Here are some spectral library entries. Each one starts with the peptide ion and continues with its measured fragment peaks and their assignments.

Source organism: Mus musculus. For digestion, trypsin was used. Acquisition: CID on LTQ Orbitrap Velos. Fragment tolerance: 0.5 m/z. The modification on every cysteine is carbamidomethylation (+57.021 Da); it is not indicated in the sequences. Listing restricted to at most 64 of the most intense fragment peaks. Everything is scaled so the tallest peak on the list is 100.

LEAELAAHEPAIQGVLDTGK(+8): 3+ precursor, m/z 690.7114
313.38 19 y3
314.42 25 b3 or b6++
428.49 31 y4
452.29 31
523.56 17
531.52 26 b10++
541.35 64 y5
548.47 26
553.68 32
566.72 28
567.37 27
569.32 20
576.68 17
578.09 27
600.71 28
601.33 18
609.75 42
623.59 31 b12++
628.44 20
631.21 33
634.69 18
636.44 22
638.16 39
643.52 32
651.66 22
656.58 21
659.47 18
663.58 38
697.46 66 y7
698.47 20
699.46 20
702.36 28
716.18 18 b14++
717.20 27
747.58 100
750.45 24
758.73 39
766.53 20
806.08 18
807.51 43
808.61 87
809.66 26
815.17 34
818.70 80
821.47 20
823.70 20
825.72 30 y8
826.74 26
834.79 25
838.64 23
878.81 22
879.65 45
880.94 26
903.86 20
907.82 18
914.92 77 y18++
915.61 86
931.51 23
965.80 28
1019.83 19
1046.79 17
1132.74 79 b11
1133.89 28 b11 isotope
1246.80 19
Reliability: 99%